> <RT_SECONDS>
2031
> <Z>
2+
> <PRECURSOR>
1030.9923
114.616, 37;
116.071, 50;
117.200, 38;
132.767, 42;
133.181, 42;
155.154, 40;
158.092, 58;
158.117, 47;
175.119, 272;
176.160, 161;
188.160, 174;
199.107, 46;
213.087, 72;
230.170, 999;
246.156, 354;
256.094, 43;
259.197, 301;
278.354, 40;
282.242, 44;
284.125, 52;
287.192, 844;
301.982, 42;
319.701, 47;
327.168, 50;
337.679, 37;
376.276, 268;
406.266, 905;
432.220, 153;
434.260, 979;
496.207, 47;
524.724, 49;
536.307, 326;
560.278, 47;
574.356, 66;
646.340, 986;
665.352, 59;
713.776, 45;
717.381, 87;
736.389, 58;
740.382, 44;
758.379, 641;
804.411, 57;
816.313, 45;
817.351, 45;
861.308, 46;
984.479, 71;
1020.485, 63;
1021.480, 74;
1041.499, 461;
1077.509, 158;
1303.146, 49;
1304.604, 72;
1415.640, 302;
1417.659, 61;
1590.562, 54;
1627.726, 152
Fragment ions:
y(1)-NH3	158.092
y(1)	175.119
int PT	199.107
int PD	213.087
whole tag	230.170
y(2)	246.156
a(1)	259.197
int PDA	284.125
b(1)	287.192
int PTQ	327.168
a(2)	406.266
y(4)	432.220
b(2)	434.260
y(5)	560.278
b(4)	646.340
b(5)	717.381
y(7)	758.379
b(6)	804.411
y(9)	984.479
b(8)	1020.485
b(8) 13C	1021.480
y(10)	1041.499
b(9)	1077.509
y(14)	1415.640
y(16)	1627.726
Putative peptide: (tmt)-GFPDASSEGPEPTQGEAR, 0.99
Calculated mass: 2059.9650 Da | Precursor error: +2.5 ppm | Matched intensity: 79% | Cleavages seen: 12 of 17 | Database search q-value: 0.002 | Protein match: Caveolae-associated protein 1 (Cavin1, O54724) | Protein positions: 15-32 | Neutral mass: 2059.970 Da | Specificity: one end was not made by the enzyme

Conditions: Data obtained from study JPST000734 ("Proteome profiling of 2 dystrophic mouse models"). The sample is from Mus musculus. Experimental condition: strain: C57BL/6 background; material: tibialis anterior muscle; health: mixed: healthy and Duchenne muscular dystrophy models; multiplexed genotypes: wild type, mdx, mdx52 (3 mice each); fraction: IEF fraction 13. Cleaved with trypsin. Instrument: Q Exactive (fragmentation by HCD).